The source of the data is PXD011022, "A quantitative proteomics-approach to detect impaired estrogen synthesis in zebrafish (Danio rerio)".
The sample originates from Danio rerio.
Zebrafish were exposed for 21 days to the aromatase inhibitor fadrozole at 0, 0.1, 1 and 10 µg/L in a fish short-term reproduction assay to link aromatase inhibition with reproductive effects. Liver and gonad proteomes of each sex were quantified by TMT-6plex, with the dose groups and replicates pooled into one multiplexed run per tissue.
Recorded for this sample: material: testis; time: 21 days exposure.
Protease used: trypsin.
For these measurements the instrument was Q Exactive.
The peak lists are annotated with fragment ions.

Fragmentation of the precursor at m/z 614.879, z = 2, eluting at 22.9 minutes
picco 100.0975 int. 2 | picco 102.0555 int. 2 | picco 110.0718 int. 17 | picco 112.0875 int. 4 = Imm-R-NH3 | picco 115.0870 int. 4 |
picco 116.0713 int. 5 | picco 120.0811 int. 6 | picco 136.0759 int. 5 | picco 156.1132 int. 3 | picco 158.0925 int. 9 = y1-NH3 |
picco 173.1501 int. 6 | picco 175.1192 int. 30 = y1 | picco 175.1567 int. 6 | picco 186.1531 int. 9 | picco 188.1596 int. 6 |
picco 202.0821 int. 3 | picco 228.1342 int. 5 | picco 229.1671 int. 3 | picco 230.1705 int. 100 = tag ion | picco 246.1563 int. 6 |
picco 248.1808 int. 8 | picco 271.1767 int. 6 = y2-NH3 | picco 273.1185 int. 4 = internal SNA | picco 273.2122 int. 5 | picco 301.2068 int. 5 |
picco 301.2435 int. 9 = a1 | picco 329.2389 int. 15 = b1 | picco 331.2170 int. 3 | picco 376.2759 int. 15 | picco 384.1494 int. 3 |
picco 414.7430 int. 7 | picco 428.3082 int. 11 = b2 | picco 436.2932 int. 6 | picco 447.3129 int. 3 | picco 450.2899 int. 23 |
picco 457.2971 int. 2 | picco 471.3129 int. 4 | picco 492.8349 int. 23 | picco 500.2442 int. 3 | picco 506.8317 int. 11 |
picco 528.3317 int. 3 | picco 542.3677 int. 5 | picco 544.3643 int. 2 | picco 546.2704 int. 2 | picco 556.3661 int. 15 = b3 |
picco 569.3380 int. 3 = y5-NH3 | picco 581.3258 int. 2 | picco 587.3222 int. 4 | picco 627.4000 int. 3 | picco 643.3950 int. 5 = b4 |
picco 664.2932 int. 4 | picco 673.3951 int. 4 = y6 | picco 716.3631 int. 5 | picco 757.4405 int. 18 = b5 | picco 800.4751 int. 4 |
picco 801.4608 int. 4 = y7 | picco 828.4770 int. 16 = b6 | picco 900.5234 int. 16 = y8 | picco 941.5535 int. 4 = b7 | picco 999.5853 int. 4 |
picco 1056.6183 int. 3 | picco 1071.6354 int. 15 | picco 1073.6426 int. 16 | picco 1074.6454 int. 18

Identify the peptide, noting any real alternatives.
[TMT6plex]-VVQSNAILR
Match confidence: 99%